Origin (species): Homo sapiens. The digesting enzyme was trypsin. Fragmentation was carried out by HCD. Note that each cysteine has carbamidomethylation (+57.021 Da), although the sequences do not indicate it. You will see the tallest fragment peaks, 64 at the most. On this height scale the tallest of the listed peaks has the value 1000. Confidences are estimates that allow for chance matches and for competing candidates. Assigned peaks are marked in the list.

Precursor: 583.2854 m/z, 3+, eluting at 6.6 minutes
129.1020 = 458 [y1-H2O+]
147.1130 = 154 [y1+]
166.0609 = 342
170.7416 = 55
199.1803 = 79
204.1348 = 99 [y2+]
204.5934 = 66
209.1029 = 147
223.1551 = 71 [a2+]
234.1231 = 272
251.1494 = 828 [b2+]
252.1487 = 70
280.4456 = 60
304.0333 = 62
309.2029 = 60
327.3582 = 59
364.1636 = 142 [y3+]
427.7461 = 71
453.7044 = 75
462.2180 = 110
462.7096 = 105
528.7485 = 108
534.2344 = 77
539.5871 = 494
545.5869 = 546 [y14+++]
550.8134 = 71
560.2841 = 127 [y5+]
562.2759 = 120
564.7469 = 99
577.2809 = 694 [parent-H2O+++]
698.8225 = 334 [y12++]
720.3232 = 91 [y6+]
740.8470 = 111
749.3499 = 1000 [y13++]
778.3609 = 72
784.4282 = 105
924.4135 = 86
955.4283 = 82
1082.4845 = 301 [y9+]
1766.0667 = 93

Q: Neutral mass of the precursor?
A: From (m/z − 1.00728) × 3 we get 1746.834 Da.

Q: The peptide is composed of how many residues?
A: 15 residues long.

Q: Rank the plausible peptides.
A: IHTGEKPHQCPVCGK
Probability correct: 98%